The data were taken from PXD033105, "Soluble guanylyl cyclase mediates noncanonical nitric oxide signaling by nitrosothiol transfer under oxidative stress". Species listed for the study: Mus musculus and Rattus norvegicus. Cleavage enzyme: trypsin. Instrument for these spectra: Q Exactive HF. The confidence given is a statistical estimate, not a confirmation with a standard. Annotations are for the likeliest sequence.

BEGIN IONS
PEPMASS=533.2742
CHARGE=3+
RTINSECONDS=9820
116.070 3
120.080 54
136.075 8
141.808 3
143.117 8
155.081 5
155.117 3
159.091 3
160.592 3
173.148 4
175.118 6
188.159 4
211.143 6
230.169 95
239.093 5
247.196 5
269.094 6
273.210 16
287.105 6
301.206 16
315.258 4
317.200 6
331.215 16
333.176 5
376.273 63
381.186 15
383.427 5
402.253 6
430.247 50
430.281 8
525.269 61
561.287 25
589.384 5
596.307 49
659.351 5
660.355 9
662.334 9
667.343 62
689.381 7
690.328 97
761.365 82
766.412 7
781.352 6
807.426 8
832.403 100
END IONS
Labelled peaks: 376.273 (y1+) | 525.269 (y2+) | 596.307 (y3+) | 667.343 (y4+) | 766.412 (y5+) | 301.206 (b1+) | 430.247 (b2+) | 561.287 (b3+) | 690.328 (b4+) | 761.365 (b5+) | 832.403 (b6+) | 273.210 (a1+) | 402.253 (a2+) | 662.334 (a4+) | 230.169 (whole tag)
Putative peptide: [TMT6plex]-AEMEAAVAAC[Methylthio]K[TMT6plex] - secure
Modified residues: a TMT 6/10/11-plex tag on the N-terminus, methylthio (MMTS) blocking on C10 and a TMT 6/10/11-plex tag on K11
Elemental formula: C61[13C]8H118N14[15N]2O20S3
Error: -4.5 ppm
Intensity explained: 76%
Cleavages seen: 10 of 10
Protein match: Methylmalonate-semialdehyde/malonate-semialdehyde dehydrogenase [acylating], mitochondrial (Aldh6a1, Q02253)
Protein positions: 77-87
Protein's organism: Rattus norvegicus
Order not fixed by the main ion series: none